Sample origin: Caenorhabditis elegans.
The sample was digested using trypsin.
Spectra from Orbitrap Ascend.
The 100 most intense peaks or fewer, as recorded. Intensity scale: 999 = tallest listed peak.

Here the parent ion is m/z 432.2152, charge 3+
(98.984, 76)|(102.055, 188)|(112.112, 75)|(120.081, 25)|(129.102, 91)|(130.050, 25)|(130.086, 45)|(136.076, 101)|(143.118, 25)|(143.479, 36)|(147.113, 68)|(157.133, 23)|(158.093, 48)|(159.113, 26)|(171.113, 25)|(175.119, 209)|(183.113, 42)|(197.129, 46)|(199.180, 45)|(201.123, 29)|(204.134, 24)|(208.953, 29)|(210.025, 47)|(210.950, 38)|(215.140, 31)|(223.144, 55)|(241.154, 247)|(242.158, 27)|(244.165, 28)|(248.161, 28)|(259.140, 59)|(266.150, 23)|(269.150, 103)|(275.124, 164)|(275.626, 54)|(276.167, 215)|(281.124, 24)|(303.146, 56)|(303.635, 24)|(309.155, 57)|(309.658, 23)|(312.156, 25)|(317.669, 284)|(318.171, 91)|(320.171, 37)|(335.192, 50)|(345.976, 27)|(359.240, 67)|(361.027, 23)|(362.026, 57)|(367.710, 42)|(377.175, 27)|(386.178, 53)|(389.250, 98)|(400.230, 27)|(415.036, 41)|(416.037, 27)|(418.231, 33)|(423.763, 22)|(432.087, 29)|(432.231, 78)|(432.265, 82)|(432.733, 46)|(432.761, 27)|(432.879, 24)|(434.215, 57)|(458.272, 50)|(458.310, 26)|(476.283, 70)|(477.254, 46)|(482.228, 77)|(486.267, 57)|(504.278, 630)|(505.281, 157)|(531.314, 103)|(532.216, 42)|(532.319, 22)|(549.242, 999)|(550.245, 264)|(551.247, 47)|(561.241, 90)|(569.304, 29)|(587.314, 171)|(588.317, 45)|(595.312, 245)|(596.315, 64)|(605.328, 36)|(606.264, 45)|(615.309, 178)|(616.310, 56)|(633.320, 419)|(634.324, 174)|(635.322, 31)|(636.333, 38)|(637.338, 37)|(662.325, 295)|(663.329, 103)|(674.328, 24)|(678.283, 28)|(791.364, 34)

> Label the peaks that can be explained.
m/z 175.12: y(1)
m/z 276.17: y(2)
m/z 389.25: y(3)
m/z 504.28: y(4)
m/z 633.32: y(5)
m/z 320.17: b(2)
m/z 434.22: b(3)
m/z 549.24: b(4)
m/z 275.12: b(4)^2+
m/z 662.33: b(5)
m/z 791.36: b(6)
m/z 158.09: y(1)-17
m/z 259.14: y(2)-17
m/z 486.27: y(4)-18
m/z 615.31: y(5)-18
m/z 303.15: b(2)-17
m/z 532.22: b(4)-17
m/z 197.13: int LT-18
m/z 215.14: int LT
m/z 386.18: int RND
m/z 102.06: immonium E
m/z 136.08: immonium Y
m/z 275.63: b(4)^2+ isotope
m/z 505.28: y(4) isotope
m/z 550.25: b(4) isotope
m/z 551.25: b(4) 2nd isotope
m/z 616.31: y(5)-18 isotope
m/z 634.32: y(5) isotope
m/z 635.32: y(5) 2nd isotope
m/z 663.33: b(5) isotope

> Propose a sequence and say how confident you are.
YRNDLES(+27.99)LTR
Probability: 0.90

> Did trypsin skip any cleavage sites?
The enzyme failed to cut after R2, giving a count of 1.

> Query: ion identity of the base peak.
The ion b(4) gives the peak at m/z 549.242; it corresponds to the first 4 residues (YRND), charge 1+.

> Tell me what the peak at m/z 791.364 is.
The ion observed at m/z 791.364 is b(6). It represents the first 6 residues (YRNDLE), charge 1+.

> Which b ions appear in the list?
b2, b3, b4, b5 and b6.